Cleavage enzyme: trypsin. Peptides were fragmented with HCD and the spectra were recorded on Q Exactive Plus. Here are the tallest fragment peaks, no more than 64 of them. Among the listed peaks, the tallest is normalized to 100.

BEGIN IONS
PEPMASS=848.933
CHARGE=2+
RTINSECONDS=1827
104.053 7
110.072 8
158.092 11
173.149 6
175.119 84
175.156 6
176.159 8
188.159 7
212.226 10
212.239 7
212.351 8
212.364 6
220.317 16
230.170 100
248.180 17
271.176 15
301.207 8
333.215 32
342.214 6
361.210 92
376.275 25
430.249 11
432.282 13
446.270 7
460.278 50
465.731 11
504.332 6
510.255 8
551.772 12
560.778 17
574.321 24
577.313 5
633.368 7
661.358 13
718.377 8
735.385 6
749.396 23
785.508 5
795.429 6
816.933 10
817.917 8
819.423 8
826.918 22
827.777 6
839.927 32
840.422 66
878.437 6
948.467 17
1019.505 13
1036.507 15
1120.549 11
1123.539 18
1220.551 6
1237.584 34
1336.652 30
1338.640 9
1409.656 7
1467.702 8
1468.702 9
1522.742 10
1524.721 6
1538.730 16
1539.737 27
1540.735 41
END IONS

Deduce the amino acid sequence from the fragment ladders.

Precursor m/z 848.933 at 2+ works out to 1695.851 Da neutral mass.

From the C-terminus, the y series, with water plus one proton (19.018) as its origin:
y1 175.119: +156.101 = R
y(n) 446.270: +271.151 = a gap, not read here
y(n) 577.313: +131.043 = M
y(n) 749.396: +172.083 = a gap that may be A + T (this step gives no order)
y(n) 878.437: +129.041 = E
y(n) 1036.507: +158.070 = a gap that may be A + S, or G + T (this step gives no order)
y(n) 1123.539: +87.032 = S
y(n) 1237.584: +114.045 = N
y(n) 1336.652: +99.068 = V
Last y -> MH+ (whole peptide): 360.21 = M with the terminal +229.16

b series, read from the N-terminus, starting from a proton (1.007):
b1 361.210: +360.203 = M with the terminal +229.16
b2 460.278: +99.068 = V
b3 574.321: +114.043 = N
b4 661.358: +87.037 = S
b5 718.377: +57.019 = G
b6 819.423: +101.046 = T
b7 948.467: +129.044 = E
b8 1019.505: +71.038 = A
b9 1120.549: +101.044 = T
b(n) 1409.656: +289.107 = a gap, not read here
b(n) 1522.742: +113.086 = L/I
Step from the final b ion to the whole peptide (MH+ - H2O): 156.11 = R

From b 1409.656, y 446.270 and the neutral mass: 158.06 = a gap that may be A + S, or G + T (this step gives no order)

Sequence with mass gaps: [+229.1629]-MVNSGTEATM[158.06 Da]LR. Any L could be I.

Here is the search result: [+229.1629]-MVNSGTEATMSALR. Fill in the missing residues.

SA accounts for the 158.06 gap (calc. 158.069).
Total: 1695.849 Da calculated, 1695.851 Da from the precursor.

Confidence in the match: confident, 99%
Peak assignments: 104.053 [imm(M)], 158.092 [y_1-NH3], 175.119 [y_1], 230.170 [whole tag], 271.176 [y_2-NH3], 333.215 [a_1], 342.214 [y_3-NH3], 361.210 [b_1], 432.282 [a_2], 446.270 [y_4], 460.278 [b_2], 574.321 [b_3], 577.313 [y_5], 661.358 [b_4], 718.377 [b_5], 749.396 [y_7], 819.423 [b_6], 839.927 [parent-H2O++], 840.422 [parent-NH3++], 878.437 [y_8], 948.467 [b_7], 1019.505 [b_8], 1036.507 [y_10], 1120.549 [b_9], 1123.539 [y_11], 1220.551 [y_12-NH3], 1237.584 [y_12], 1336.652 [y_13], 1409.656 [b_12], 1522.742 [b_13]